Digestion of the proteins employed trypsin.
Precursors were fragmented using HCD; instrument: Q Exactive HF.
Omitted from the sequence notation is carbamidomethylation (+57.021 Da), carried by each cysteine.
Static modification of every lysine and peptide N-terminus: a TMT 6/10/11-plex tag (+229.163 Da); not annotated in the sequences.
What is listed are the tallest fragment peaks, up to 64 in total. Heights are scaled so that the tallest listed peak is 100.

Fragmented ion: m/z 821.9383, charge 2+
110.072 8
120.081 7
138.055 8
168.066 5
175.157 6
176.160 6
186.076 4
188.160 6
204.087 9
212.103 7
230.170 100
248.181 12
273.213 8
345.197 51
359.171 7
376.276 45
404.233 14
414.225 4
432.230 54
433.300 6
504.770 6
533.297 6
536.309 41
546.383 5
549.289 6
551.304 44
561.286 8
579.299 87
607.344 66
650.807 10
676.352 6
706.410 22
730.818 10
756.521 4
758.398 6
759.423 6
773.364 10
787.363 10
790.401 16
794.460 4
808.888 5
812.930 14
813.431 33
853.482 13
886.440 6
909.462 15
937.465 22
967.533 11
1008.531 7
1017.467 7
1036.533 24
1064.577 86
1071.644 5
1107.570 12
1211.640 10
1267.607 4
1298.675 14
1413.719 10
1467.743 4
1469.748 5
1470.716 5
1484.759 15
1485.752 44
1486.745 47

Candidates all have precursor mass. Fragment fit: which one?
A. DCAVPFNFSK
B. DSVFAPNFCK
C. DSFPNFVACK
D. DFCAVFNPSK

DSFPNFVACK, labeled C. Matching b and y ions: 4 for A, 8 for B, 18 for C and 4 for D.

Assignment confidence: 0.99
Annotation: 376.276 [y1]; 536.309 [y2]; 607.344 [y3]; 706.410 [y4]; 853.482 [y5]; 967.533 [y6]; 1064.577 [y7]; 1211.640 [y8]; 1298.675 [y9]; 345.197 [b1]; 432.230 [b2]; 579.299 [b3]; 676.352 [b4]; 790.401 [b5]; 937.465 [b6]; 1036.533 [b7]; 1107.570 [b8]; 1267.607 [b9]; 561.286 [b3-H2O]; 773.364 [b5-NH3]; 404.233 [a2]; 551.304 [a3]; 1008.531 [a7]; 812.930 [precursor-H2O++]; 813.431 [precursor-NH3++]; 212.103 [internal PN]; 359.171 [internal FPN]; 120.081 [immonium F]; 230.170 [cleaved tag]